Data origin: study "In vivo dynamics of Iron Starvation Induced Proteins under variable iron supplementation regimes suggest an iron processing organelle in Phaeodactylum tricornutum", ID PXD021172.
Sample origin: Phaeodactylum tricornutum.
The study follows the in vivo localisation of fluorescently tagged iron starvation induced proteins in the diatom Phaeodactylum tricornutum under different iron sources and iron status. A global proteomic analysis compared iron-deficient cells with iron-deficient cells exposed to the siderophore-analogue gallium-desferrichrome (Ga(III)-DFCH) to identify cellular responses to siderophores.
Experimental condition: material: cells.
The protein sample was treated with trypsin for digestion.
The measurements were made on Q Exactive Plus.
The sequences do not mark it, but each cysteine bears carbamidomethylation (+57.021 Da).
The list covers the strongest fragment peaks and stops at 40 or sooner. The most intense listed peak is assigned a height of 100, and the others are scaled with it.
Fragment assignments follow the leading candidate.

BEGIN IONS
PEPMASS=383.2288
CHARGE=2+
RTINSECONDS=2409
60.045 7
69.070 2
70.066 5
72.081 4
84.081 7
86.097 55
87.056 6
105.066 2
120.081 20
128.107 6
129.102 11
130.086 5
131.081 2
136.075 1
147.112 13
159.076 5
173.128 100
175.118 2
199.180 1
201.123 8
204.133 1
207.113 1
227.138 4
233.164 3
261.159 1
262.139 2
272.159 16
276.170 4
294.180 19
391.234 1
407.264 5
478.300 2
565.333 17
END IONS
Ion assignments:
173.128 a2
86.097 imm. L/I
120.081 imm. F
294.180 y2
565.333 y5
272.159 int(ISA)
147.112 y1
129.102 y1-H2O
201.123 b2
84.081 imm. K-NH3
60.045 a1
130.086 y1-NH3
159.076 int(SA)
407.264 y3
276.170 y2-H2O
233.164 int(LF-CO)
478.300 y4
131.081 int(SA-CO)
261.159 int(LF)
Call: SISALFK (99%)
Molecular formula: C36H60N8O10
Mass error: -0.3 ppm
Explained intensity: 89%
Backbone bonds with an ion: 5 of 6
Organism: Phaeodactylum tricornutum
Neutral mass: 764.443 Da